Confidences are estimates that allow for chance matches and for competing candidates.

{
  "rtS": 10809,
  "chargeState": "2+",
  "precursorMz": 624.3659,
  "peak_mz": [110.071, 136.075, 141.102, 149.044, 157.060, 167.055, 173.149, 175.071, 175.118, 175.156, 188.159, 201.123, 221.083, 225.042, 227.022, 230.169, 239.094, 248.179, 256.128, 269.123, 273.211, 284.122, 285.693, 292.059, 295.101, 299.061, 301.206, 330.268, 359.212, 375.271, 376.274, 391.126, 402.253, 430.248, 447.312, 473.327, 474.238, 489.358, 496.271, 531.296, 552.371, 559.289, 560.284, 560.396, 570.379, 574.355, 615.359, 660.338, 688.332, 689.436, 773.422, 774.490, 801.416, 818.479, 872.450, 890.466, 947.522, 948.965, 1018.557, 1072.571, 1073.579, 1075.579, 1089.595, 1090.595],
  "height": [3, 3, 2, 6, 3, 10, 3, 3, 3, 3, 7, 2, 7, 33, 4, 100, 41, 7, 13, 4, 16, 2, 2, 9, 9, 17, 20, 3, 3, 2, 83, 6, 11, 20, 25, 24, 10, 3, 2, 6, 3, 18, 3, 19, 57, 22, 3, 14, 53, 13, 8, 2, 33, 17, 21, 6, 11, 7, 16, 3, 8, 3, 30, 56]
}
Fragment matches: 376.274 y1; 447.312 y2; 560.396 y3; 689.436 y4; 818.479 y5; 947.522 y6; 301.206 b1; 430.248 b2; 559.289 b3; 688.332 b4; 801.416 b5; 872.450 b6; 273.211 a1; 402.253 a2; 531.296 a3; 660.338 a4; 773.422 a5; 615.359 p-H2O^2; 230.169 intact tag
Possible identities: {"[TMT6plex]-AEEEIAK[TMT6plex]": "98%"}
PTMs: a TMT 6/10/11-plex tag on the N-terminus and a TMT 6/10/11-plex tag on K7 | Formula: C49[13C]8H96N10[15N]2O18 | Theoretical neutral mass: 1246.7175 Da | Matched intensity: 51% | Backbone bonds with an ion: 6 of 6 | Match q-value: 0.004 | Observed mass: 1246.717 Da

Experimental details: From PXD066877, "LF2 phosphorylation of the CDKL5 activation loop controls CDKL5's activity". Sampled organism(s): Chlamydomonas reinhardtii. Sample conditions: method: TMT 6-plex, Q Exactive Plus. Cleavage enzyme: trypsin. Ions fragmented via HCD.